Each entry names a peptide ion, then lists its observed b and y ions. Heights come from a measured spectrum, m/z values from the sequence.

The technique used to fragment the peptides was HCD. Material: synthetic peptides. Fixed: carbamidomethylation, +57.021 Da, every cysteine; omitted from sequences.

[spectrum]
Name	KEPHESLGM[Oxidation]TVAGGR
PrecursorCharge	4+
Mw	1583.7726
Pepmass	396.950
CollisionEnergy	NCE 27
# m/z  RelativeIntensity  label
175.119  4  y1
180.603  2  y4++
232.140  1  y2
246.632  2  b4++
258.145  2  b2
289.162  17  y3
311.153  2  b5++
342.496  2  b9+++
354.669  2  b6++
360.199  100  y4
411.211  1  b7++
439.722  27  b8++
459.267  5  y5
492.257  2  b4
513.240  21  b9++
560.315  2  y6
563.763  8  b10++
621.299  3  b5
821.415  1  b7
878.437  3  b8

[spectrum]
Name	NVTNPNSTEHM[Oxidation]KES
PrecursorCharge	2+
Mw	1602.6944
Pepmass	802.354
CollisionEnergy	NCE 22
# m/z  RelativeIntensity  label
214.119  56  b2
315.166  14  b3
363.187  10  y3
429.209  28  b4
510.223  17  y4
588.253  15  y10++
645.275  23  y11++
647.282  14  y5
685.312  22  b12++
695.799  99  y12++
745.333  12  y13++
749.833  100  b13++
877.372  8  y7
964.404  10  y8
1094.486  14  b10
1175.500  81  y10
1289.543  29  y11
1390.590  23  y12

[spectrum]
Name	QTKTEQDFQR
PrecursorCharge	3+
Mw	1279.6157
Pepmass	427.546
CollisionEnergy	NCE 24
# m/z  RelativeIntensity  label
175.119  21  y1
225.627  15  y3++
283.140  3  y4++
294.653  1  b5++
303.178  54  y2
347.169  4  y5++
416.196  36  b7++
450.246  85  y3
462.215  1  y7++
526.262  20  y8++
553.759  1  b9++
565.273  100  y4
576.786  23  y9++
588.299  24  b5
693.331  21  y5
822.374  7  y6
923.422  12  y7

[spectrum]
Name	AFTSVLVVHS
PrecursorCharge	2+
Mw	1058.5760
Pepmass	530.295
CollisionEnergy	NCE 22
# m/z  RelativeIntensity  label
106.050  1  y1
219.113  91  b2
243.109  22  y2
320.160  38  b3
327.203  4  y6++
342.177  22  y3
370.719  1  y7++
407.193  6  b4
421.243  40  y8++
441.246  45  y4
477.774  7  b9++
494.777  10  y9++
506.261  15  b5
554.330  91  y5
619.345  8  b6
653.398  29  y6
718.413  3  b7
740.430  50  y7
841.478  100  y8
988.546  1  y9